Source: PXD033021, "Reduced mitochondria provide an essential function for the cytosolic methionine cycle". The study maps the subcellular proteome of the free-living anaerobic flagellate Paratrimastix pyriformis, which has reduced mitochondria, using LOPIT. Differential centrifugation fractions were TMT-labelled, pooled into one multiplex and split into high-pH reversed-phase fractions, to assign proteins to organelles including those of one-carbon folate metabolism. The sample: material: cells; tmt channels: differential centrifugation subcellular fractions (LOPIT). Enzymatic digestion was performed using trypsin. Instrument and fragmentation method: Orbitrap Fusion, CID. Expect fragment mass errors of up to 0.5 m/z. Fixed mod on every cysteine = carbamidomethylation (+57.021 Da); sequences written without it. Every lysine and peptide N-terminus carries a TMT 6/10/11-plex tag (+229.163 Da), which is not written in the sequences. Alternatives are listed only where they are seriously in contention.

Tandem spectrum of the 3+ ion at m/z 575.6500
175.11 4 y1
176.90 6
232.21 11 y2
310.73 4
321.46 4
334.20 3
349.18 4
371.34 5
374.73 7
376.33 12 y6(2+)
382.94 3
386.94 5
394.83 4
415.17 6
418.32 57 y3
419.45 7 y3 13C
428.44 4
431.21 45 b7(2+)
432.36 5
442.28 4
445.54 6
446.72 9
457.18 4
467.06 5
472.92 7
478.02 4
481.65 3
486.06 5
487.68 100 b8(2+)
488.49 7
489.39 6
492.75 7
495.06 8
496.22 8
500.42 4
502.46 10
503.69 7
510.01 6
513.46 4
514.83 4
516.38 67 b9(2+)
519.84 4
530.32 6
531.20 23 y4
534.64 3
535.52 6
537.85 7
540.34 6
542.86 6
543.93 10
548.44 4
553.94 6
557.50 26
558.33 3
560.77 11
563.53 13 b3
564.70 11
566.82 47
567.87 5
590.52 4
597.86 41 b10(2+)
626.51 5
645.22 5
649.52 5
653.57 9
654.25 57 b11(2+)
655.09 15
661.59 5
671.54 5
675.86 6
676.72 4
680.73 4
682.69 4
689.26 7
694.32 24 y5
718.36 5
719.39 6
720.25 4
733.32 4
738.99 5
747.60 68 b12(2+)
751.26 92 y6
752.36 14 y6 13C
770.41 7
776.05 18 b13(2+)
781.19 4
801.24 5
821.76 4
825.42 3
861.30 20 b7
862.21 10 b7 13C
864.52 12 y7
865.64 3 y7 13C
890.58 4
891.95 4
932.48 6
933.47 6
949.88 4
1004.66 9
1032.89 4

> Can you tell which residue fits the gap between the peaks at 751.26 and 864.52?
The peaks are 113.26 apart, matching leucine or isoleucine (L/I) with residue mass 113.08.

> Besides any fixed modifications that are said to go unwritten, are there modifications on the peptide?
Yes, it is modified: oxidation on M2.

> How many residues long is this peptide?
It contains 14 residues.

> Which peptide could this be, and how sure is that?
SM(ox)VGAGLLGYLWGR, probability 0.99

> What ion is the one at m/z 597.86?
m/z 597.86, ion b10(2+), the first 10 residues (SMVGAGLLGY), charge 2+.

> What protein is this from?
Store-operated calcium entry-associated regulatory factor (PAPYR_746, A0ABQ8UUC9), residues 276 to 289.